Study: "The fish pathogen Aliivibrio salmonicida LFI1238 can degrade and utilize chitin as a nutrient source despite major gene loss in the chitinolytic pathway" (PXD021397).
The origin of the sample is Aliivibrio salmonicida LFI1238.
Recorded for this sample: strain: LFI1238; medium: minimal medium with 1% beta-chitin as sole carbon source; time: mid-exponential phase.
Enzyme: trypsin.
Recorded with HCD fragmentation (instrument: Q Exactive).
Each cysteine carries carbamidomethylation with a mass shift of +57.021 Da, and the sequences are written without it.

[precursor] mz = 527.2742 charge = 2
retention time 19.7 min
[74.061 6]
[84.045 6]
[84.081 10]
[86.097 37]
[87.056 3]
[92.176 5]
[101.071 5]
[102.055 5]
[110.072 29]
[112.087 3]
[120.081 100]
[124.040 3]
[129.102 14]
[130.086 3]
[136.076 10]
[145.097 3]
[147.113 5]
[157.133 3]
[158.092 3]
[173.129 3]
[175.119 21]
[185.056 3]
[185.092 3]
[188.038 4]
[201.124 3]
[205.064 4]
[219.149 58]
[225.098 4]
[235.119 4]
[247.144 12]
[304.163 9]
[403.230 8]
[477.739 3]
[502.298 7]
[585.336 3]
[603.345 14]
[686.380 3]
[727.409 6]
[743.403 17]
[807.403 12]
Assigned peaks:
  175.119 y1
  403.230 y3
  502.298 y4
  603.345 y5
  807.403 y7
  477.739 y8++
  247.144 b2
  304.163 b3
  158.092 y1-NH3
  585.336 y5-H2O
  686.380 y6-CH4SO
  743.403 y7-CH4SO
  219.149 a2
  173.129 int(TV-CO)
  201.124 int(TV)
  205.064 int(GM[Oxidation])
  74.061 Imm-T
  84.045 Imm-E-H2O
  102.055 Imm-E
  112.087 Imm-R-NH3
  120.081 Imm-F
Interpretation: VFGM[Oxidation]TVVER
Confidence: firm, 99%
Modified residues: oxidation on M4 | Chemical formula: C46H76N12O14S | Error: +1.3 ppm | Intensity explained: 66% | Cleavages seen: 7 of 8 | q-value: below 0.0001 | Source protein: oligopeptidase A (prlC, B6EP81) | Location: 373-381 | Organism: Aliivibrio salmonicida | Observed mass: 1052.534 Da | Order taken from the database: V7-E8